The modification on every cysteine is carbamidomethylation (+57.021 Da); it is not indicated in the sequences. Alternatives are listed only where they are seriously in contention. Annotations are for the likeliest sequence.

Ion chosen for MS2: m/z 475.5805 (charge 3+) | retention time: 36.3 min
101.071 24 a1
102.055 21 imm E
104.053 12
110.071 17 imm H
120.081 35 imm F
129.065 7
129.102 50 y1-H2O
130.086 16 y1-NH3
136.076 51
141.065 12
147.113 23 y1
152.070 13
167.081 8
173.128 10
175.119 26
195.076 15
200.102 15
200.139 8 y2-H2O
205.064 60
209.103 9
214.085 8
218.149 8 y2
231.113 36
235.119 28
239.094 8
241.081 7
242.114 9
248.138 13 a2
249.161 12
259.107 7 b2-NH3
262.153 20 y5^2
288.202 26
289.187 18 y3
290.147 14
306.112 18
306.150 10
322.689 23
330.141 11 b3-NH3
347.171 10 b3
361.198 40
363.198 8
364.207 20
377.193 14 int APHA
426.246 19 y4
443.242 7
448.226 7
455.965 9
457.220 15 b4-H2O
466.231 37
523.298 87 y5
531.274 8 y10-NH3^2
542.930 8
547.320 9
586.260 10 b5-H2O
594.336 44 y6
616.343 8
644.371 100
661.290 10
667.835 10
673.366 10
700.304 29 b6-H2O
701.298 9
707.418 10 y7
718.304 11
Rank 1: QFAQENIAPHAAK - 0.99
PTMs: none
Theoretical neutral mass: 1423.7208 Da
Precursor mass error: -0.8 ppm
Bond coverage: 8 of 12
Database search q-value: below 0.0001
Protein: Uncharacterized protein (AXG93_1865s1070, A0A176WG96)
Observed mass: 1423.720 Da
Order not fixed by the main ion series: Q1-A3, Q4-N6

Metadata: The analysed material came from Marchantia polymorpha. Sample details: run type: fraction series; material: thallus with rhizoids; pooled conditions: Tak-1, Tak-2, Mpfer-1, Mpmri-1; extract: strong cation exchange fractionation; fraction: SCX fraction 8. Digestion: trypsin. The measurements used Q Exactive Plus as the mass spectrometer and HCD for fragmentation.